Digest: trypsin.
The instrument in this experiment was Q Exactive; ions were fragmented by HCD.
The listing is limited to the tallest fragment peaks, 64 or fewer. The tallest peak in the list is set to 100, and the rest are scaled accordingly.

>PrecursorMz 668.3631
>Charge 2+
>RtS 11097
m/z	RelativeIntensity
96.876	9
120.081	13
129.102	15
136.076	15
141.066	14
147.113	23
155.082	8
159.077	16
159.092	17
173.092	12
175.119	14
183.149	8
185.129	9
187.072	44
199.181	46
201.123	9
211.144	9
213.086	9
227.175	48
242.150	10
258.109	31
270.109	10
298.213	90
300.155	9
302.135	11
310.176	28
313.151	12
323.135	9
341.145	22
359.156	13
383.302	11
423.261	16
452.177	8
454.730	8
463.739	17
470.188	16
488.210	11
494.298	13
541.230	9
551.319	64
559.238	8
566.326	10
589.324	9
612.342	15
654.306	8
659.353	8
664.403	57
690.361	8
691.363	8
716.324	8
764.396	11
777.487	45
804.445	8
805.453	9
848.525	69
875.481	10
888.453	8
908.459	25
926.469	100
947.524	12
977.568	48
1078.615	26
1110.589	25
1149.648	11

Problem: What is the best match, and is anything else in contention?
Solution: ADATEALIGALYK - 0.99

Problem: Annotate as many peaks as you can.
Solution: 129.102 (y1-H2O); 136.076 (immonium Y); 147.113 (y1); 155.082 (AT-H2O internal); 159.077 (a2); 173.092 (AT internal); 185.129 (AL internal); 187.072 (b2); 199.181 (LI-CO internal); 227.175 (LI internal); 242.150 (IGA internal); 258.109 (b3); 298.213 (ALI internal); 302.135 (ATE internal); 310.176 (y2); 341.145 (b4-H2O); 359.156 (b4); 423.261 (y3); 470.188 (b5-H2O); 494.298 (y4); 541.230 (b6-H2O); 551.319 (y5); 559.238 (b6); 566.326 (y11-H2O++); 654.306 (b7-H2O); 659.353 (p-H2O++); 664.403 (y6); 777.487 (y7); 848.525 (y8); 977.568 (y9); 1078.615 (y10); 1149.648 (y11)

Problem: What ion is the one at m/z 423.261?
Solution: The ion observed at m/z 423.261 is y3. It represents the last 3 residues (LYK), charge 1+.